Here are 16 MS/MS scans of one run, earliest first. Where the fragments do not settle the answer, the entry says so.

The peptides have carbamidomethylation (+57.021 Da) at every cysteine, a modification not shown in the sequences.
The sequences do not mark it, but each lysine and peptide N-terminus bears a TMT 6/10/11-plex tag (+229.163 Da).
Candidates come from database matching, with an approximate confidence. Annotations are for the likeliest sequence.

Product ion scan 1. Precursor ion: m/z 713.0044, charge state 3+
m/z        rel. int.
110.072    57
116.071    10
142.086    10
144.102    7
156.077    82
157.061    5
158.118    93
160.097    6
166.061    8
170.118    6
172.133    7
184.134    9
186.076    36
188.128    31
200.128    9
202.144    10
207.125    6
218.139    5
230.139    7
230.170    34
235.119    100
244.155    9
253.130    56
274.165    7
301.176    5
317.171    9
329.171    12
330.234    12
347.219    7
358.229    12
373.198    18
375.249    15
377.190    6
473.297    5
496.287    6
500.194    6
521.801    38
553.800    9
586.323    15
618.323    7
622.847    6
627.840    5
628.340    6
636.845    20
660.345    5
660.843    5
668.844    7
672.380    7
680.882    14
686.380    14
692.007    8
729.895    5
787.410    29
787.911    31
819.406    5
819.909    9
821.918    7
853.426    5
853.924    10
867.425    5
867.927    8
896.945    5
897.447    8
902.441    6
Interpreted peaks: 156.077 (y1), 253.130 (y2), 500.194 (y4), 358.229 (b1), 496.287 (b4++), 553.800 (b5++), 618.323 (b6++), 668.844 (b7++), 819.406 (b10++), 235.119 (y2-H2O), 330.234 (a1), 110.072 (immonium H), 230.170 (whole tag), 819.909 (b10++ iso1)
Best hit: QM[+15.9949]EKDETVSDCSPH (firm, 99%)

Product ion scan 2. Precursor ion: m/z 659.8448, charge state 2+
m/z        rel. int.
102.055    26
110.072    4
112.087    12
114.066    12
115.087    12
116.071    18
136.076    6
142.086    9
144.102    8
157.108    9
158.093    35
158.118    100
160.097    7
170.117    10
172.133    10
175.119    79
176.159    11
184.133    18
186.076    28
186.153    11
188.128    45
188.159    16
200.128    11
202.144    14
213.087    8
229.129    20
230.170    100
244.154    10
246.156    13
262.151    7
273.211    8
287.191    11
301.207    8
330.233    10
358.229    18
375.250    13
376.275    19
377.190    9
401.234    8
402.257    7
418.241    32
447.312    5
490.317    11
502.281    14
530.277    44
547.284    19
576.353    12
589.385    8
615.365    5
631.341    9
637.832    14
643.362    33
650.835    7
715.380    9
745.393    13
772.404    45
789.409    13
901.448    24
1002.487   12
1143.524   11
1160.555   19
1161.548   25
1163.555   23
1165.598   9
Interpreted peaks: 175.119 (y1), 246.156 (y2), 418.241 (y4), 547.284 (y5), 789.409 (y7), 287.191 (b1), 401.234 (b2), 530.277 (b3), 643.362 (b4), 772.404 (b5), 901.448 (b6), 1002.487 (b7), 157.108 (y1-H2O), 158.093 (y1-NH3), 229.129 (y2-NH3), 502.281 (a3), 615.365 (a4), 650.835 (p-H2O++), 102.055 (immonium E), 112.087 (immonium R-NH3), 230.170 (whole tag)
Best hit: GNELEETAAR (firm, 99%)

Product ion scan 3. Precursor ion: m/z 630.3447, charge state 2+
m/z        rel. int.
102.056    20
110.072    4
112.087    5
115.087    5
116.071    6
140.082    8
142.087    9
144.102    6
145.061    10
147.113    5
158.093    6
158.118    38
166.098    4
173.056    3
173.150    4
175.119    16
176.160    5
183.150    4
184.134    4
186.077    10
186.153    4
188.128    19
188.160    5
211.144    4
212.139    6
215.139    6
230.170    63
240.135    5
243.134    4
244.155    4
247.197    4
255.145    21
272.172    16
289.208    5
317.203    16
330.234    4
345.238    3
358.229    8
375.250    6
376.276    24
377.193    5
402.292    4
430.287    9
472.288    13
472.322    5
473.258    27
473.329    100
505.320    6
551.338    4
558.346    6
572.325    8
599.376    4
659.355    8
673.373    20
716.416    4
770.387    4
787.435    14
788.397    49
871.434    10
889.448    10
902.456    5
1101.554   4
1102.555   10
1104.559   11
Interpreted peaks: 175.119 (y1), 272.172 (y2), 472.288 (y4), 787.435 (y7), 902.456 (y8), 358.229 (b1), 473.258 (b2), 572.325 (b3), 659.355 (b4), 788.397 (b5), 889.448 (b6), 158.093 (y1-NH3), 255.145 (y2-NH3), 770.387 (b5-H2O), 871.434 (b6-H2O), 330.234 (a1), 102.056 (immonium E), 112.087 (immonium R-NH3), 230.170 (whole tag)
Best hit: QDVSETVPR (firm, 99%)

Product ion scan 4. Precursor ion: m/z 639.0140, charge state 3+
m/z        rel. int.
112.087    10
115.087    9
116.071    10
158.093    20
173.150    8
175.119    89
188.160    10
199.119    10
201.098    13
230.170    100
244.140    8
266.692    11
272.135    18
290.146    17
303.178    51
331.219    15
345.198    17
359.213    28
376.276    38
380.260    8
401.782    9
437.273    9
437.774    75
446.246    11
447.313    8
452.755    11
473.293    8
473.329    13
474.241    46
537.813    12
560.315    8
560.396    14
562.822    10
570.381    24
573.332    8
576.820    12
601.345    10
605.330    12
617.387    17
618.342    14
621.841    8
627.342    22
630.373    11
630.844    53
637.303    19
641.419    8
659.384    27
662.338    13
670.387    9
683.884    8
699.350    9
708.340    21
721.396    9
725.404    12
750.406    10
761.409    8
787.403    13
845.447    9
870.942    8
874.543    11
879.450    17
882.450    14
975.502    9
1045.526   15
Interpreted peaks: 175.119 (y1), 290.146 (y2), 721.396 (y11++), 359.213 (b1), 474.241 (b2), 576.820 (b6++), 627.342 (b7++), 683.884 (b8++), 158.093 (y1-NH3), 272.135 (y2-H2O), 618.342 (b7-H2O++), 725.404 (b9-H2O++), 761.409 (b10-NH3++), 331.219 (a1), 446.246 (a2), 112.087 (immonium R-NH3), 230.170 (whole tag)
Best hit: EDKGTYTITASN[+0.9840]R (firm, 98%)

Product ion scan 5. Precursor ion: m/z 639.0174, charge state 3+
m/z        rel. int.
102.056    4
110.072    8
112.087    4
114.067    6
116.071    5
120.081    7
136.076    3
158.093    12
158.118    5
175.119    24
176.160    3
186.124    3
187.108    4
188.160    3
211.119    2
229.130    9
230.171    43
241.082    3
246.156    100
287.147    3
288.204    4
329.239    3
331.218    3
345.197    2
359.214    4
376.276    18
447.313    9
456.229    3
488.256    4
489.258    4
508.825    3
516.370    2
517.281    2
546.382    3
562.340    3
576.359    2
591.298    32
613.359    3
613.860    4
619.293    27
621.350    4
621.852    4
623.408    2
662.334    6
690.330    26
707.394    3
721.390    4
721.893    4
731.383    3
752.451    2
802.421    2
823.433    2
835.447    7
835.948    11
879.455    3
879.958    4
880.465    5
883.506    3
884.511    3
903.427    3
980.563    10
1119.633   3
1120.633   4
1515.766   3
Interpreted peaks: 175.119 (y1), 246.156 (y2), 613.359 (y9++), 345.197 (b1), 456.229 (b2), 619.293 (b3), 690.330 (b4), 621.350 (b7++), 721.390 (b9++), 835.447 (b11++), 158.093 (y1-NH3), 229.130 (y2-NH3), 721.893 (y11-NH3++), 591.298 (a3), 662.334 (a4), 623.408 (int. APPK), 752.451 (int. PPKAE), 883.506 (int. PKAELD), 102.056 (immonium E), 112.087 (immonium R-NH3), 136.076 (immonium Y), 230.171 (whole tag), 613.860 (y9++ iso1), 621.852 (b7++ iso1), 835.948 (b11++ iso1), 884.511 (int. PKAELD iso1)
Best hit: DE[-18.0106]YAPPKAELDAR (fair, 70%) / D[-18.0106]EYAPPKAELDAR (speculative, 20%)
Localization is not certain.

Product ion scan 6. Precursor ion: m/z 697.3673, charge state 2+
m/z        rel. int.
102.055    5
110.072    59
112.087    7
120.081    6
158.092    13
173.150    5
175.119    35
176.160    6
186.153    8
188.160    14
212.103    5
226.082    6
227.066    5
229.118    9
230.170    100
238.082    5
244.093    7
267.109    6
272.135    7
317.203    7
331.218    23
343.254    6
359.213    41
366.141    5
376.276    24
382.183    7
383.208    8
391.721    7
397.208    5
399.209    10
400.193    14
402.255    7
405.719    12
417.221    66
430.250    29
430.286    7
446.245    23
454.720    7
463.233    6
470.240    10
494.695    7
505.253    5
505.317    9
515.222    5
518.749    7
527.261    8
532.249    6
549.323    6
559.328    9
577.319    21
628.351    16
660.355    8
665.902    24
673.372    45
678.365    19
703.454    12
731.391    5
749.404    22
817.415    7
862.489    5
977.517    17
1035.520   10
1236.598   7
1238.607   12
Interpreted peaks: 175.119 (y1), 417.221 (y3), 532.249 (y4), 817.415 (y7), 1035.520 (y9), 359.213 (b1), 430.250 (b2), 577.319 (b3), 678.365 (b4), 749.404 (b5), 862.489 (b6), 977.517 (b7), 158.092 (y1-NH3), 272.135 (y2-NH3), 399.209 (y3-H2O), 400.193 (y3-NH3), 515.222 (y4-NH3), 660.355 (b4-H2O), 731.391 (b5-H2O), 331.218 (a1), 402.255 (a2), 549.323 (a3), 229.118 (int. ID), 244.093 (int. DQ), 102.055 (immonium E), 112.087 (immonium R-NH3), 120.081 (immonium F), 230.170 (whole tag)
Best hit: EAFTAIDQNR (fair, 75%) / something unlisted (speculative, 25%)

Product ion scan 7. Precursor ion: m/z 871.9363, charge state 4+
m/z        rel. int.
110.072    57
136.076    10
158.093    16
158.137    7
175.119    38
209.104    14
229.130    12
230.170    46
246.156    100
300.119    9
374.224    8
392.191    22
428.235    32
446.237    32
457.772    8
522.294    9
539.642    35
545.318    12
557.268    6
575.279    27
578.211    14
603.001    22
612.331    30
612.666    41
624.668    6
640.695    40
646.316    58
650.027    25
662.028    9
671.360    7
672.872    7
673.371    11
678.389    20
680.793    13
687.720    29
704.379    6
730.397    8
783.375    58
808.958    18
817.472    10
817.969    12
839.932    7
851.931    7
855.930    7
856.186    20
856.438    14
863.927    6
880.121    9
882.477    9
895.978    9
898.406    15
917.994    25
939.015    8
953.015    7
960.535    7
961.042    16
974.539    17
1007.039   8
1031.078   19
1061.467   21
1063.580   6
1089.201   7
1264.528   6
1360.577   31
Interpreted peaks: 175.119 (y1), 246.156 (y2), 446.237 (y4), 575.279 (y5), 646.316 (y6), 783.375 (y7), 392.191 (y7++), 898.406 (y8), 1061.467 (y9), 1360.577 (y12), 680.793 (y12++), 671.360 (b10+++), 158.093 (y1-NH3), 229.130 (y2-NH3), 557.268 (y5-H2O), 428.235 (b2-CH4SO), 855.930 (p-CH4SO++++), 209.104 (int. HA), 300.119 (int. PSD), 578.211 (int. PSDYD), 110.072 (immonium H), 136.076 (immonium Y), 230.170 (whole tag), 856.186 (p-CH4SO++++ iso1), 856.438 (p-CH4SO++++ iso2)
Best hit: M[+15.9949]DKEETKDW[+31.9898]ILPSDYDHAEAEAR (speculative, 35%) / something unlisted (fair, 65%)

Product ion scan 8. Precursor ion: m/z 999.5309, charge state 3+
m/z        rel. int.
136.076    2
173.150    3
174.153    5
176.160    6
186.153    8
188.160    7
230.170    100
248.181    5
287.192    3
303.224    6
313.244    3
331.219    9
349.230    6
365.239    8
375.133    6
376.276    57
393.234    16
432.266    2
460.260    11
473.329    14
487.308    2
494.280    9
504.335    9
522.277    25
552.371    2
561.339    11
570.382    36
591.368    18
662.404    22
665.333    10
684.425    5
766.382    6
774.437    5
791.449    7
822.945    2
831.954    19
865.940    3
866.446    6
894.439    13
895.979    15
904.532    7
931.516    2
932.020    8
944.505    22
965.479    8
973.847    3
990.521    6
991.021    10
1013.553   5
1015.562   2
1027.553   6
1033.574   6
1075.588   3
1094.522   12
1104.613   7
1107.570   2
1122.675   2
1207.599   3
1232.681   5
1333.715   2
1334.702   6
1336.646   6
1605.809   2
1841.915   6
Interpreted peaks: 376.276 (y1), 473.329 (y2), 570.382 (y3), 684.425 (y4), 944.505 (y6), 1107.570 (y7), 1334.702 (y9), 331.219 (b1), 460.260 (b2), 1075.588 (b9), 774.437 (b11++), 831.954 (b12++), 895.979 (b13++), 552.371 (y3-H2O), 822.945 (b12-H2O++), 303.224 (a1), 432.266 (a2), 375.133 (int. PM[+31.9898]N), 136.076 (immonium Y), 230.170 (whole tag)
Best hit: TEGGTTVTVKDDQVYPM[+31.9898]NPPK (good, 90%)

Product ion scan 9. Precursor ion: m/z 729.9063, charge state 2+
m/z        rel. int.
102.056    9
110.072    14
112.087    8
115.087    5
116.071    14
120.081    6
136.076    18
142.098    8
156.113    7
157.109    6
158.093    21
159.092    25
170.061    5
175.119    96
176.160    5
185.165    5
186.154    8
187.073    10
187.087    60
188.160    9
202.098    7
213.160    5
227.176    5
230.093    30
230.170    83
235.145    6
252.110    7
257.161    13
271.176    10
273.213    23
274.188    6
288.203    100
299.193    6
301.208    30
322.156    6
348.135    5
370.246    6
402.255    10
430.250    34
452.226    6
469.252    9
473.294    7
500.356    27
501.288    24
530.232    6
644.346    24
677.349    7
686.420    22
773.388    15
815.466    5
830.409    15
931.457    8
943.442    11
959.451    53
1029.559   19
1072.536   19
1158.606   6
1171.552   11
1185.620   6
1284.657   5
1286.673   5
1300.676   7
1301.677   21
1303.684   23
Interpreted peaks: 175.119 (y1), 274.188 (y2), 500.356 (y4), 686.420 (y6), 815.466 (y7), 1029.559 (y9), 1158.606 (y10), 301.208 (b1), 430.250 (b2), 501.288 (b3), 644.346 (b4), 773.388 (b5), 830.409 (b6), 959.451 (b7), 1072.536 (b8), 1185.620 (b9), 157.109 (y1-H2O), 158.093 (y1-NH3), 257.161 (y2-NH3), 370.246 (y3-NH3), 273.213 (a1), 402.255 (a2), 473.294 (a3), 931.457 (a7), 185.165 (int. LV-CO), 187.073 (int. EG), 213.160 (int. LV), 227.176 (int. LL), 102.056 (immonium E), 112.087 (immonium R-NH3), 230.170 (whole tag)
Best hit: AEAE[+14.0157]EGELLVR (good, 90%)

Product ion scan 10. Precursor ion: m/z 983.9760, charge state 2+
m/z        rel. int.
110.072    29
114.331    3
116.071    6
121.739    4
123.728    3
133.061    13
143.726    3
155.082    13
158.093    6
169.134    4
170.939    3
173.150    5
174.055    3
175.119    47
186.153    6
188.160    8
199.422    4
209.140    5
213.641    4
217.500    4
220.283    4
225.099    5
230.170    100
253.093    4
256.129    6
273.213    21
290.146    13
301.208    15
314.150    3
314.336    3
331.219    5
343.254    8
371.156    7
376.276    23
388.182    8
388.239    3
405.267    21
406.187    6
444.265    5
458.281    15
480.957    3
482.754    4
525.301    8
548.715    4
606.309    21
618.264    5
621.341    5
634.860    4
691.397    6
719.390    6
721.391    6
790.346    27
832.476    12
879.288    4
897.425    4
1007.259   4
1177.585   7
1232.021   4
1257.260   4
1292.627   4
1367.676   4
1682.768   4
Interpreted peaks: 175.119 (y1), 290.146 (y2), 790.346 (y6), 301.208 (b1), 388.239 (b2), 606.309 (b3), 719.390 (b4), 832.476 (b5), 1177.585 (b8), 158.093 (y1-NH3), 273.213 (a1), 691.397 (a4), 110.072 (immonium H), 230.170 (whole tag)
Best hit: ASW[+31.9898]ILTEDHSFEDR (good, 90%)

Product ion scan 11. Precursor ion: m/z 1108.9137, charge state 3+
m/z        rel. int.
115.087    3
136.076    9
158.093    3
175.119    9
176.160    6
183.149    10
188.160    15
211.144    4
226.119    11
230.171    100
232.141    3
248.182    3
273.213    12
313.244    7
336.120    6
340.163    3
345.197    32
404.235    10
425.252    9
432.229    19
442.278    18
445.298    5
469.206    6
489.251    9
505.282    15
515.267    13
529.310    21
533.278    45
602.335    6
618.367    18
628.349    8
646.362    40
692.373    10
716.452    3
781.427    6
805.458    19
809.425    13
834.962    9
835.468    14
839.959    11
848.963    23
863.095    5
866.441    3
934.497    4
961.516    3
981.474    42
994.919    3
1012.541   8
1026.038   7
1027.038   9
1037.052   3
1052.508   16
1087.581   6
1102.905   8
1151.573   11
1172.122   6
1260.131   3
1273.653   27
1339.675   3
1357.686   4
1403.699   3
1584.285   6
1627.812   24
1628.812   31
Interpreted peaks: 175.119 (y1), 232.141 (y2), 442.278 (y4), 529.310 (y5), 692.373 (y6), 805.458 (y7), 934.497 (y8), 1273.653 (y11), 1627.812 (y14), 1172.122 (y19++), 345.197 (b1), 432.229 (b2), 533.278 (b3), 646.362 (b4), 809.425 (b5), 866.441 (b6), 981.474 (b7), 1052.508 (b8), 1151.573 (b9), 848.963 (b12++), 961.516 (b14++), 1026.038 (b15++), 1260.131 (b19++), 158.093 (y1-NH3), 425.252 (y4-NH3), 515.267 (b3-H2O), 628.349 (b4-H2O), 839.959 (b12-H2O++), 404.235 (a2), 505.282 (a3), 618.367 (a4), 781.427 (a5), 1102.905 (p-NH3+++), 183.149 (int. PL-CO), 211.144 (int. PL), 226.119 (int. PQ), 336.120 (int. YGD), 340.163 (int. PQN), 445.298 (int. SK), 469.206 (int. EPQN), 136.076 (immonium Y), 230.171 (whole tag), 1628.812 (y14 iso1)
Best hit: DSTIYGDAVTSKPQEPQNELYSPLGR selected as M+1 (firm, 99%)

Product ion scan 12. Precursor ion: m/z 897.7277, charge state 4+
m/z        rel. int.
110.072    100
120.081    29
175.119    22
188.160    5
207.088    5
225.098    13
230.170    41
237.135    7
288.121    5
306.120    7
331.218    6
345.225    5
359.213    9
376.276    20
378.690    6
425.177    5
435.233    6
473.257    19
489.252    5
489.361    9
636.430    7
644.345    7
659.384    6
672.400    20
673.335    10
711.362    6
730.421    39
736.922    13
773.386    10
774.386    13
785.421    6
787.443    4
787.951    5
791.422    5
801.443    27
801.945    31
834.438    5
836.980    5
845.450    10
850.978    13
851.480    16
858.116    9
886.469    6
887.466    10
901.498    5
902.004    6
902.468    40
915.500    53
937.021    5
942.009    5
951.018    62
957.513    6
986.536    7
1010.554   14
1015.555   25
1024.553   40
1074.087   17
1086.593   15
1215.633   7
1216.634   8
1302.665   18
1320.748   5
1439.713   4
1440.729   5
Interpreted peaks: 175.119 (y1), 345.225 (y3), 659.384 (y6), 730.421 (y7), 845.450 (y8), 902.468 (y9), 1015.555 (y10), 1086.593 (y11), 1215.633 (y12), 1302.665 (y13), 1439.713 (y14), 359.213 (b1), 673.335 (b4), 774.386 (b5), 887.466 (b6), 986.536 (b7), 672.400 (b8++), 736.922 (b9++), 801.443 (b10++), 850.978 (b11++), 915.500 (b12++), 951.018 (b13++), 1024.553 (b14++), 1074.087 (b15++), 711.362 (y14-H2O++), 942.009 (b13-H2O++), 331.218 (a1), 207.088 (int. HS-H2O), 225.098 (int. HS), 237.135 (int. VH), 288.121 (int. SEA), 425.177 (int. HSEA), 110.072 (immonium H), 120.081 (immonium F), 230.170 (whole tag), 801.945 (b10++ iso1), 851.480 (b11++ iso1), 1216.634 (y12 iso1)
Best hit: EGQETLVKEEVEAFVHSEALGDASQVAVR selected as M+2 (firm, 99%)

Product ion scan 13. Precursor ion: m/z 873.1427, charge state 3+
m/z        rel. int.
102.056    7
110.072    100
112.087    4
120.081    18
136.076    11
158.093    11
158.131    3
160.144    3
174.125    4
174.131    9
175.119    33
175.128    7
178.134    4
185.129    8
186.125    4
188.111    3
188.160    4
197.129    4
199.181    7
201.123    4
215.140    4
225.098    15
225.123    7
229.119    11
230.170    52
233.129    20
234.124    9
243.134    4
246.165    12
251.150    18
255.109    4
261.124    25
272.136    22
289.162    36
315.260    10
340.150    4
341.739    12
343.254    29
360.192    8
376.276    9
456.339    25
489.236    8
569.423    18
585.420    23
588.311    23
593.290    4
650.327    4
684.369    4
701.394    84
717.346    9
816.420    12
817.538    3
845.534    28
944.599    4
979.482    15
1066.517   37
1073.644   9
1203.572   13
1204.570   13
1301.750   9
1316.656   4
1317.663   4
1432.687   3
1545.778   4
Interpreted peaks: 175.119 (y1), 289.162 (y2), 588.311 (y5), 701.394 (y6), 816.420 (y7), 979.482 (y8), 1066.517 (y9), 1203.572 (y10), 1316.656 (y11), 343.254 (b1), 456.339 (b2), 569.423 (b3), 845.534 (b5), 944.599 (b6), 1073.644 (b7), 1301.750 (b9), 158.093 (y1-NH3), 272.136 (y2-NH3), 684.369 (y6-NH3), 593.290 (y10-H2O++), 315.260 (a1), 817.538 (a5), 201.123 (int. VE-CO), 215.140 (int. EL-CO), 225.098 (int. HS), 225.123 (int. EL-H2O), 229.119 (int. VE), 243.134 (int. EL), 251.150 (int. LH), 102.056 (immonium E), 110.072 (immonium H), 112.087 (immonium R-NH3), 136.076 (immonium Y), 230.170 (whole tag), 1204.570 (y10 iso1), 1317.663 (y11 iso1)
Best hit: LILP[+15.9949]YVELDLHSYDLGIENR (fair, 75%) / something unlisted (speculative, 25%)

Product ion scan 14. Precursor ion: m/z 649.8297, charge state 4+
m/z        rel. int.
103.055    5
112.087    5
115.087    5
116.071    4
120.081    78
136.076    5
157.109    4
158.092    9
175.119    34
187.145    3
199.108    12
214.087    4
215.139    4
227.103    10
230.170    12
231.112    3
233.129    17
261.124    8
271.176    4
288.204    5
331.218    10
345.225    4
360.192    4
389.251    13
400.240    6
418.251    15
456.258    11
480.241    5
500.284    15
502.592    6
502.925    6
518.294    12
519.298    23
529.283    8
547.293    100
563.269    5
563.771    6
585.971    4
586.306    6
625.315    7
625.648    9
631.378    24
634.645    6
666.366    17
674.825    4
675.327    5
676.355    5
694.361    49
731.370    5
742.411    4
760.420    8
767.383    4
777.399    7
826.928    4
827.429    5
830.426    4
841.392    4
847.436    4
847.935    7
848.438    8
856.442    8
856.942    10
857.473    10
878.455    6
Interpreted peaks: no ion series assigned
Best hit: unassigned

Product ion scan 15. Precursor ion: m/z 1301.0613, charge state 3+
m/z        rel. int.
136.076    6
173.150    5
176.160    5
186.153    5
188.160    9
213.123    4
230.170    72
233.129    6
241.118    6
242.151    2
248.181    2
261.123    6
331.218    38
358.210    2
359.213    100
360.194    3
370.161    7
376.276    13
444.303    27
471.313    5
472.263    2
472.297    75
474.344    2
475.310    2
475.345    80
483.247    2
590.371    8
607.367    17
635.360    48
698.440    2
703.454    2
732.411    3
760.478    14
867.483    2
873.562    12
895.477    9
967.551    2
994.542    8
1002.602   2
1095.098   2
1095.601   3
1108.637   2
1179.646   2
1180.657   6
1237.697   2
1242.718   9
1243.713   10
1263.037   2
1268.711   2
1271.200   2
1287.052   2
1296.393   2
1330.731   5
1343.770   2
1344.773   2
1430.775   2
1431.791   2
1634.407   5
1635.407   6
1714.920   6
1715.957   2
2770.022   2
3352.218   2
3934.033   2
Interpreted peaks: 475.345 (y2), 590.371 (y3), 703.454 (y4), 760.478 (y5), 873.562 (y6), 1002.602 (y7), 1242.718 (y9), 1343.770 (y10), 359.213 (b1), 472.297 (b2), 635.360 (b3), 732.411 (b4), 895.477 (b5), 994.542 (b6), 1179.646 (b18++), 1271.200 (b20-NH3++), 331.218 (a1), 444.303 (a2), 607.367 (a3), 867.483 (a5), 213.123 (int. PE[+14.0157]-CO), 233.129 (int. YP-CO), 241.118 (int. PE[+14.0157]), 242.151 (int. IQ), 261.123 (int. YP), 360.194 (int. PYV), 370.161 (int. PE[+14.0157]E), 483.247 (int. PE[+14.0157]EL), 136.076 (immonium Y), 230.170 (whole tag), 1243.713 (y9 iso1), 1344.773 (y10 iso1)
Best hit: EIYPYVIQELRPTLNELGISTPE[+14.0157]ELGLDKV (good, 85%) / something unlisted (speculative, 15%)

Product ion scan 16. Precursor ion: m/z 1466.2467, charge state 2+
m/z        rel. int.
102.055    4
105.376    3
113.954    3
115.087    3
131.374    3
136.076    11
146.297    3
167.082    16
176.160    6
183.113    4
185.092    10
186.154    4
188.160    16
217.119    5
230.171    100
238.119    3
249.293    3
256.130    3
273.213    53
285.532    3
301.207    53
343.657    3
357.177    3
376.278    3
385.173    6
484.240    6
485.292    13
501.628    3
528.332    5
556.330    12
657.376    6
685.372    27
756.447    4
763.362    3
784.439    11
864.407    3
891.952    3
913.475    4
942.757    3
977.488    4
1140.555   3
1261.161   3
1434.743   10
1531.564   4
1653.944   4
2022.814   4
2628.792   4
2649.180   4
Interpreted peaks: 217.119 (y2), 763.362 (y7), 864.407 (y8), 977.488 (y9), 1140.555 (y10), 301.207 (b1), 485.292 (b3), 556.330 (b4), 685.372 (b5), 784.439 (b6), 913.475 (b7), 102.055 (y1-H2O), 273.213 (a1), 528.332 (a4), 657.376 (a5), 756.447 (a6), 167.082 (int. PS-H2O), 185.092 (int. PS), 238.119 (int. PSA-H2O), 256.130 (int. PSA), 385.173 (int. PSAE), 484.240 (int. PSAEV), 136.076 (immonium Y), 230.171 (whole tag)
Best hit: APSAEVEM[+15.9949]TAYVLLAYLTSESSRPT (good, 90%)

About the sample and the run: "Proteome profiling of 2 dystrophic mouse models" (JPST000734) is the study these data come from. Organism of origin: Mus musculus. Sample conditions: strain: C57BL/6 background; material: tibialis anterior muscle; health: mixed: healthy and Duchenne muscular dystrophy models; time: 80 weeks of age; multiplexed genotypes: wild type, mdx, mdx52 (3 mice each); fraction: IEF fraction 32. The proteins had been digested by trypsin. Which instrument and fragmentation? Q Exactive and HCD.